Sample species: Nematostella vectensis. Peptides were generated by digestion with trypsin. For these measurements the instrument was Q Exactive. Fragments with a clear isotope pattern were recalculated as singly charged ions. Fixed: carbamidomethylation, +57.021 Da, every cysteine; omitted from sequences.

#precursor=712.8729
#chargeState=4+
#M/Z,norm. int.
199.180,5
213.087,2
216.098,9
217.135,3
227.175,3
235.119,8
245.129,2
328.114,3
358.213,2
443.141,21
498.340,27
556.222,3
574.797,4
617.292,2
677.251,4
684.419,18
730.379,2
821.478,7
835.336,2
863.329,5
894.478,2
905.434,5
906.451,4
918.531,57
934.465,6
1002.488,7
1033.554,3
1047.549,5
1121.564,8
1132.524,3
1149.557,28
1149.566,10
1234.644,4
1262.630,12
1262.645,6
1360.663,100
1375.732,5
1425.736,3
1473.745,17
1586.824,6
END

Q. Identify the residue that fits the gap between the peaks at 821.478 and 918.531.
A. The two peaks differ by 97.053; this matches proline (P), residue mass 97.053.

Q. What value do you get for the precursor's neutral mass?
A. It is 2847.462 Da, since (m/z − 1.00728) × 4 gives that value.

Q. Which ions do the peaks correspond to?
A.
ion	m/z
y4	498.34
y5	684.42
y6	821.48
y7	918.53
y8	1033.55
y9^2	574.80
y11	1360.66
y12	1473.75
y13	1586.82
b2	216.10
b8	905.43
b9	1002.49
b10	1149.56
b11	1262.65
b12	1375.73
b10-NH3	1132.52
a10	1121.56
a11	1234.64
internal IL-CO	199.18
internal DP	213.09
internal PF-CO	217.14
internal IL	227.18
internal PH	235.12
internal PF	245.13
internal PDD	328.11
internal PFI	358.21
internal PDDD	443.14
internal PDDDPH	677.25

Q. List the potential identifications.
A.
1. TNLGFKEDPFILLPDDDPHWPIIR (99%)

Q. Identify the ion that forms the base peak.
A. The ion at m/z 1360.663 is y11, corresponding to the last 11 residues (PDDDPHWPIIR), charge 1+.

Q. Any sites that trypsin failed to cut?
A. Count: 1. Location: after K6.